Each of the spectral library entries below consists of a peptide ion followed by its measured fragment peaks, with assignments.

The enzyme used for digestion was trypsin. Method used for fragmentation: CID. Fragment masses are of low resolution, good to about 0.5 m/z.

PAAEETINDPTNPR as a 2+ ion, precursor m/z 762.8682
272.08 3 y2
341.16 2
403.92 2
422.04 7
423.05 2
460.98 15
475.92 2
477.97 35
478.94 100
480.00 2
498.23 3 b5
548.07 2
550.97 5
552.03 4
552.87 3
566.04 10
581.16 2
584.30 24 y5
585.10 4 y5 iso1
599.28 2 b6
620.32 6
621.28 4
646.35 4
647.42 16
648.41 4
678.91 2 y12++
680.42 3
681.37 4 y6-H2O
682.33 2
694.42 3 b7-H2O
697.89 2
699.40 5 y6
710.07 7
710.76 3
712.35 2 b7
720.55 2
727.27 3
728.09 3
742.98 3
744.48 7
745.35 13
746.19 29
752.92 2
753.83 4 p-H2O++
754.49 3
809.51 2
813.33 5 y7
814.39 3 y7 iso1
819.42 2
826.27 2
842.97 2
926.38 3 y8
941.40 14 b9
942.37 4 b9 iso1
1027.58 3 y9
1100.46 2
1101.41 2
1102.54 2
1103.51 2
1104.47 3
1139.54 2
1156.47 2 y10
1253.44 4 b12
1254.57 2 b12 iso1
Certainty: 99%